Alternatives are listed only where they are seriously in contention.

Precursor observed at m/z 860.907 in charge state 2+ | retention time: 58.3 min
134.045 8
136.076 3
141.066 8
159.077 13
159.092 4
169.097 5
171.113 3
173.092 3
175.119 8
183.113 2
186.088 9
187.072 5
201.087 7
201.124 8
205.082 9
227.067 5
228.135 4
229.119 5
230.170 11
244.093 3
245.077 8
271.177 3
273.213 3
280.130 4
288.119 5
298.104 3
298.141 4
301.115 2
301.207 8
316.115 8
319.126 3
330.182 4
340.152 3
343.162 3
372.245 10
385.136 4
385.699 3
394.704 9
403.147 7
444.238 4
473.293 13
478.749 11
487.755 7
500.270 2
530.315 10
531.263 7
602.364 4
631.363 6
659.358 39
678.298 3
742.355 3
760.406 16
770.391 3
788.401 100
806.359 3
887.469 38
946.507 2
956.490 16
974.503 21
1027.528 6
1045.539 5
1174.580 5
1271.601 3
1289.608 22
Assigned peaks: 134.045 (y1 +D), 205.082 (y2 +A), 319.126 (y4 +GG), 301.207 (b1 +[TMT6plex]-A), 372.245 (b2 +A), 473.293 (b3 +T), 530.315 (b4 +G), 659.358 (b5 +E), 788.401 (b6 +E), 887.469 (b7 +V), 974.503 (b8 +S), 1045.539 (b9 +A), 1174.580 (b10 +E), 1289.608 (b11 +D), 187.072 (y2-H2O), 244.093 (y3-H2O), 301.115 (y4-H2O), 770.391 (b6-H2O), 956.490 (b8-H2O), 1027.528 (b9-H2O), 1271.601 (b11-H2O), 273.213 (a1), 631.363 (a5), 760.406 (a6), 946.507 (a8), 141.066 (int TG-H2O), 159.077 (int TG), 171.113 (int LG), 173.092 (int AT), 186.088 (int GGA), 201.087 (int AE), 201.124 (int EV-CO), 227.067 (int ED-H2O), 228.135 (int LGG), 229.119 (int EV), 245.077 (int ED), 288.119 (int TGE), 298.104 (int GEE-H2O), 316.115 (int GEE), 343.162 (int DLGG), 403.147 (int SAED), 230.170 (tag ion)
Best match: [TMT6plex]-AATGEEVSAEDLGGAD (high)
Calculated monoisotopic mass: 1719.8002 Da
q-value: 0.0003
Protein's organism: Drosophila melanogaster
Order not fixed by the main ion series: none

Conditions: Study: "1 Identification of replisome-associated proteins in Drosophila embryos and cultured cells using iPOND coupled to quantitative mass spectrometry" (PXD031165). Species sampled: Drosophila melanogaster. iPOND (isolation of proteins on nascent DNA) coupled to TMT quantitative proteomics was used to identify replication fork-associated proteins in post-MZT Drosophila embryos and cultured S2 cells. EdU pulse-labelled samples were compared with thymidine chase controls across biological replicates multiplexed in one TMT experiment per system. Sample details: extract: iPOND streptavidin pull-down of EdU-labelled nascent chromatin; multiplexed conditions: EdU pulse and thymidine chase replicates. The proteins underwent trypsin digestion. Fragmentation: HCD.